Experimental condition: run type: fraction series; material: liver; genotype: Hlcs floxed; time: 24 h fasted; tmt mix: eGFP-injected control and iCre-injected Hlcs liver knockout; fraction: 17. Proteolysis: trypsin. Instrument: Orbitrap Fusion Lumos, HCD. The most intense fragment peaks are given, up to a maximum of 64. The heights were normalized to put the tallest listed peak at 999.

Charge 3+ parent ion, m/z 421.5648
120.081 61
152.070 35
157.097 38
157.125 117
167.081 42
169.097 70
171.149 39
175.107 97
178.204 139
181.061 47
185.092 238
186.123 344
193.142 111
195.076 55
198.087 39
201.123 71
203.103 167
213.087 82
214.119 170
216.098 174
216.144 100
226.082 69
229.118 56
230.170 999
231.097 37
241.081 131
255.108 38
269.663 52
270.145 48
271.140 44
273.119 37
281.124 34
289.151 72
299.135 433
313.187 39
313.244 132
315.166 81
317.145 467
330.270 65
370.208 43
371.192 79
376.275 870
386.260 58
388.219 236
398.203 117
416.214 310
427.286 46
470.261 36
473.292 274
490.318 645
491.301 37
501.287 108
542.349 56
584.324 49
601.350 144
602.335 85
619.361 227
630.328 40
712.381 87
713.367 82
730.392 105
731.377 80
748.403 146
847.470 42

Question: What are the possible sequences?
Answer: TTNVVEENK(tmt) [0.99]

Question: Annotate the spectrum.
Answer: 376.275 -> y1+, 490.318 -> y2+, 619.361 -> y3+, 748.403 -> y4+, 847.470 -> y5+, 203.103 -> b2+, 317.145 -> b3+, 416.214 -> b4+, 473.292 -> y2-NH3+, 601.350 -> y3-H2O+, 602.335 -> y3-NH3+, 730.392 -> y4-H2O+, 731.377 -> y4-NH3+, 185.092 -> b2-H2O+, 299.135 -> b3-H2O+, 398.203 -> b4-H2O+, 175.107 -> a2+, 289.151 -> a3+, 388.219 -> a4+, 186.123 -> internal-NV-CO, 198.087 -> internal-TN-H2O, 201.123 -> internal-VE-CO, 214.119 -> internal-NV, 216.098 -> internal-TN, 229.118 -> internal-VE, 313.187 -> internal-NVV, 315.166 -> internal-TNV, 230.170 -> tag ion

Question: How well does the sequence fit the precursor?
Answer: Error in ppm: +0.7 (calculated m/z 421.5645).